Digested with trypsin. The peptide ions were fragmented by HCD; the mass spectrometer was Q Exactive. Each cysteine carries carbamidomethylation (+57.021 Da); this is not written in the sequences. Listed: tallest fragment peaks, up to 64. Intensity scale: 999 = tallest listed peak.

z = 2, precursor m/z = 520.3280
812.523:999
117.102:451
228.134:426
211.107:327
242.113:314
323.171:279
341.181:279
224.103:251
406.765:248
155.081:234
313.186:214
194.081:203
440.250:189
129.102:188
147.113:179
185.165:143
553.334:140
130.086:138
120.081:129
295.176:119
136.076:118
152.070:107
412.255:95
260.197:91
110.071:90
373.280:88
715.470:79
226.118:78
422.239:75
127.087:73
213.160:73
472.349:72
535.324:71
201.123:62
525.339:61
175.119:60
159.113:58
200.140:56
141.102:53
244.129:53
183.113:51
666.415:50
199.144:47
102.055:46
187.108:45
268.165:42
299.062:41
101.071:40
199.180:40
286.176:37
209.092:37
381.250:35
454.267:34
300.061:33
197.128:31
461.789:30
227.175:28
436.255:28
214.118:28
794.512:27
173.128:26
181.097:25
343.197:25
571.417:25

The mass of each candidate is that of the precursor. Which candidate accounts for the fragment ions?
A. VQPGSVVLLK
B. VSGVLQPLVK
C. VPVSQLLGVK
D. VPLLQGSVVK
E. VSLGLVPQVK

Answer: A
b and y ions matched in the spectrum: 9 for A, 4 for B, 2 for C, 2 for D and 3 for E.

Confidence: 99%
Interpreted peaks: {"imm. Q": 101.071, "y1-H2O": 129.102, "y1-NH3": 130.086, "y1": 147.113, "a2": 200.140, "b2-NH3": 211.107, "internal-PGS-H2O": 224.103, "internal-GSV-H2O": 226.118, "b2": 228.134, "internal-PGS": 242.113, "internal-GSV": 244.129, "y2": 260.197, "internal-SVV-H2O": 268.165, "internal-SVV": 286.176, "internal-PGSV": 341.181, "internal-GSVV": 343.197, "y3": 373.280, "y8++": 406.765, "internal-PGSVV": 440.250, "y9-H2O++": 461.789, "y4": 472.349, "internal-PGSVVL": 553.334, "y5": 571.417, "y7": 715.470, "y8-H2O": 794.512, "y8": 812.523}